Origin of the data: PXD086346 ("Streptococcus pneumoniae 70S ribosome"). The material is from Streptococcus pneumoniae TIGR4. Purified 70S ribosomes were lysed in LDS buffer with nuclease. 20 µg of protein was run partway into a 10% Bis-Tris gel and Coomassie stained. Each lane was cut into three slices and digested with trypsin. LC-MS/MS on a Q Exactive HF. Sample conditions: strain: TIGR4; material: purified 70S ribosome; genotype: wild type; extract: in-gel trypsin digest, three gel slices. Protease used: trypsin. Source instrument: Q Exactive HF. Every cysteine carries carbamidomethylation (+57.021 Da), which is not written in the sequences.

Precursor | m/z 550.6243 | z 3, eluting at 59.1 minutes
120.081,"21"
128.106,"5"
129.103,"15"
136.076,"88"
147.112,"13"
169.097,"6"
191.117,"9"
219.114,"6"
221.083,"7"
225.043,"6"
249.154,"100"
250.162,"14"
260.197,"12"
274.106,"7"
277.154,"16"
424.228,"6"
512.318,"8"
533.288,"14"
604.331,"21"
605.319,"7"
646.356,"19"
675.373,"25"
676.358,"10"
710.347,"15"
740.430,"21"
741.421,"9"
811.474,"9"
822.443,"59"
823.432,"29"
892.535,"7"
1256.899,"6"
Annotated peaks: 120.08 (Imm-F), 129.10 (y1-H2O), 147.11 (y1), 191.12 (b3-H2O++), 277.15 (y2-NH3), 512.32 (b4), 646.36 (y6-CH4SO), 710.35 (y6), 740.43 (b6), 811.47 (b7)
Best match: IREILDAEPAM(ox)TFK
Confidence: strong, 90%
Molecular formula: C73H120N18O23S
Error: +1.0 ppm
Bond coverage: 5 of 13
Protein: ABC transporter, ATP-binding/permease protein (SP_2075, A0A0H2USC5)
Position in protein: 303-316